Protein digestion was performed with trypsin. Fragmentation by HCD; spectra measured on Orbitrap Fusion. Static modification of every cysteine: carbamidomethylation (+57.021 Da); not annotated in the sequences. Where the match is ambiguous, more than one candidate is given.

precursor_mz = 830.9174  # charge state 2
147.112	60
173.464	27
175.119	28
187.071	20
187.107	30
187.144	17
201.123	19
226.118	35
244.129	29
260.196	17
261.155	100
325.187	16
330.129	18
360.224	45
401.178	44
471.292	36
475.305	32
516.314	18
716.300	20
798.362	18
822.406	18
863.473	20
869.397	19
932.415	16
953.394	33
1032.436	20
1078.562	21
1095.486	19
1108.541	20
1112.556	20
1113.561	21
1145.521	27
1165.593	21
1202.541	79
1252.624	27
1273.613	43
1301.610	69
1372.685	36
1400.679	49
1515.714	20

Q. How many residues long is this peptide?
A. Residue count: 14.

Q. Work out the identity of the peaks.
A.
y1: 147.112
y2: 261.155
y3: 360.224
y5: 516.314
b3: 401.178
b5: 716.300
b8: 1032.436
b9: 1145.521
b10: 1202.541
b11: 1301.610
b12: 1400.679
y2-NH3: 244.129
a11: 1273.613
a12: 1372.685
parent-NH3^2+: 822.406

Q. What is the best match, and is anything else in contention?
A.
1. REDWEQSTLGVVNK (0.99)

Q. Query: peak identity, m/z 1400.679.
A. For m/z 1400.679, the assignment is b12: the first 12 residues (REDWEQSTLGVV), charge 1+.

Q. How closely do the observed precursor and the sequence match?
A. The expected m/z is 830.9181, making the error -0.8 ppm.

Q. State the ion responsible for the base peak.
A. m/z 261.155 represents y2, namely the last 2 residues (NK), charge 1+.